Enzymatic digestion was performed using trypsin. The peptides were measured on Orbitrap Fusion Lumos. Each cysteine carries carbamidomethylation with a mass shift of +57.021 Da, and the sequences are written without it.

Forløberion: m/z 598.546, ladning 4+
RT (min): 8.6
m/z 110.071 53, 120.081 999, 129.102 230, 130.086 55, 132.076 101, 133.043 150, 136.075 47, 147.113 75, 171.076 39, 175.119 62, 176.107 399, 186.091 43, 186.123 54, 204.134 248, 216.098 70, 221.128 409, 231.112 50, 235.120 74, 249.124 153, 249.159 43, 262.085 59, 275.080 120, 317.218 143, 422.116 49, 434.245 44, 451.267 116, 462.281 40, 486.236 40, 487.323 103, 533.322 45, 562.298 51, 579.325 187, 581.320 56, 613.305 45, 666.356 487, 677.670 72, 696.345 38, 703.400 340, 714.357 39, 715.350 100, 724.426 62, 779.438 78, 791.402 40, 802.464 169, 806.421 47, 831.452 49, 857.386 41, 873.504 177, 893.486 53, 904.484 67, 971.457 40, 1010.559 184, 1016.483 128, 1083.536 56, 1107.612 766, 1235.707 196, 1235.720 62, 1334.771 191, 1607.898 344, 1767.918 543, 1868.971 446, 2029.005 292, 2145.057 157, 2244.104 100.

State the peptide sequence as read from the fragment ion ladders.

A neutral mass of 2390.155 Da follows from the precursor at m/z 598.546 with charge 4+.

The y ions, taken from the C-terminus, build up from water plus a proton (19.018):
y1 147.113: +128.095 = K
y2 204.134: +57.021 = G
y3 317.218: +113.084 = L/I
y5 487.323: +170.105 = a gap that fits A + V, or G + L/I (order open)
y7 703.400: +216.077 = a gap that fits D + T, or E + S (order open)
y8 802.464: +99.064 = V
y9 873.504: +71.040 = A
y10 1010.559: +137.055 = H
y11 1107.612: +97.053 = P
y12 1235.707: +128.095 = K
y13 1334.771: +99.064 = V
y15 1607.898: +273.127 = a gap that fits C(+57.02) + L/I, or S + W (order open)
y16 1767.918: +160.020 = C(+57.02)
y17 1868.971: +101.053 = T
y18 2029.005: +160.034 = C(+57.02)
y20 2244.104: +215.099 = a gap that fits N + T, or Q + S (order open)
Step from the final y ion to the whole peptide (MH+): 147.06 = F

From these steps alone: F[gap 215.099]CTC[gap 273.127]VKPHAV[gap 216.077][gap 170.105]LGK. Any L could be I.

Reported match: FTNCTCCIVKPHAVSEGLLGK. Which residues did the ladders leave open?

Gap 215.099 -> TN (215.091)
Gap 273.127 -> C[Carbamidomethyl]I (273.115)
Gap 216.077 -> SE (216.075)
Gap 170.105 -> GL (170.106)
Its calculated mass is 2390.154 Da, and the precursor gives 2390.155.

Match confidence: 99%
Assigned peaks:
m/z 110.071: immonium H
m/z 120.081: immonium F
m/z 129.102: y1-H2O
m/z 130.086: y1-NH3
m/z 133.043: immonium C(cam)
m/z 147.113: y1
m/z 186.123: y2-H2O
m/z 204.134: y2
m/z 216.098: internal TN
m/z 221.128: a2
m/z 231.112: b2-H2O
m/z 235.120: internal PH
m/z 249.124: b2
m/z 262.085: internal CT
m/z 275.080: internal NC
m/z 317.218: y3
m/z 422.116: internal CTC
m/z 462.281: internal VKPH
m/z 487.323: y5
m/z 703.400: y7
m/z 724.426: y14^2
m/z 802.464: y8
m/z 873.504: y9
m/z 1010.559: y10
m/z 1107.612: y11
m/z 1235.707: y12
m/z 1334.771: y13
m/z 1607.898: y15
m/z 1767.918: y16
m/z 1868.971: y17
m/z 2029.005: y18
m/z 2244.104: y20